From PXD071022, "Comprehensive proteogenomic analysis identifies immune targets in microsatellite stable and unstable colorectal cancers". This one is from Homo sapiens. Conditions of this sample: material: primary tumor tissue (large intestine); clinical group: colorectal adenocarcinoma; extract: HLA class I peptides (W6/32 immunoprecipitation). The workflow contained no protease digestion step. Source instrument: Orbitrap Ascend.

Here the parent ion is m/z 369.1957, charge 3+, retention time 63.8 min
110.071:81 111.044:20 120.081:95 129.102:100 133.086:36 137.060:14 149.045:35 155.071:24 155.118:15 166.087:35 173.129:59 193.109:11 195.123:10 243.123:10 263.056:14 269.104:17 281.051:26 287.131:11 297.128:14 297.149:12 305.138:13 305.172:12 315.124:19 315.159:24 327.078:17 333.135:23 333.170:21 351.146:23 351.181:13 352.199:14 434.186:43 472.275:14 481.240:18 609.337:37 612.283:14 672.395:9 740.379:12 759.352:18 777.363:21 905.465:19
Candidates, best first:
#1 TVKETIHMF, near certain
PTMs: none
Elemental formula: C50H80N12O14S
Cleavages seen: 5 of 8
From protein: WD and tetratricopeptide repeats protein 1 (WDTC1, Q8N5D0)
Taxon: Homo sapiens
Fragment matches:
  120.081 immonium F
  110.071 immonium H
  173.129 a2
  434.186 y3
  166.087 y1
  777.363 y6
  905.465 y7
  481.240 internal ETIH
  759.352 y6-H2O
  352.199 internal TIH
  472.275 internal KETI
  297.128 y2
  672.395 b6